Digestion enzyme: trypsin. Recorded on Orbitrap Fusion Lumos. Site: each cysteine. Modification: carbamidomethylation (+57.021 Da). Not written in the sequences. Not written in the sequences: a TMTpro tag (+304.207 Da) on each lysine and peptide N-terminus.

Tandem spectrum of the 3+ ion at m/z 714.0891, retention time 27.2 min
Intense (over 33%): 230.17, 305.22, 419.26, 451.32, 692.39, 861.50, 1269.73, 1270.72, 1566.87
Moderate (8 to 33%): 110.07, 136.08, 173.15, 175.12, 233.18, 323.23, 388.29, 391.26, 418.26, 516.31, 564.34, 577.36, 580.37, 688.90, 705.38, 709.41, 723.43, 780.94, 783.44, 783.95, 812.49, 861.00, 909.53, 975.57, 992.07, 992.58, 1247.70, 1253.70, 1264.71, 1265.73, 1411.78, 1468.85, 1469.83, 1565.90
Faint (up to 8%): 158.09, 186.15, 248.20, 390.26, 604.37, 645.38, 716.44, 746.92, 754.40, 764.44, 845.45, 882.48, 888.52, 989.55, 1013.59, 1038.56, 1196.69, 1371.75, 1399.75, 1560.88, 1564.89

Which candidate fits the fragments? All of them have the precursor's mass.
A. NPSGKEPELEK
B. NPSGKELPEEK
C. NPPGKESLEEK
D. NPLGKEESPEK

NPPGKESLEEK, candidate C. Matched b and y fragment ions: 8 for A, 9 for B, 12 for C and 10 for D.

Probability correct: 0.99
Fragment ions: 305.22 tag ion, 391.26 a1+, 419.26 b1+, 451.32 y1+, 516.31 b2+, 580.37 y2+, 692.39 y3-NH3+, 709.41 y3+, 764.44 y8++, 780.94 b9++, 845.45 b10++, 861.50 y10++, 909.53 y5+, 1038.56 y6+, 1560.88 b9+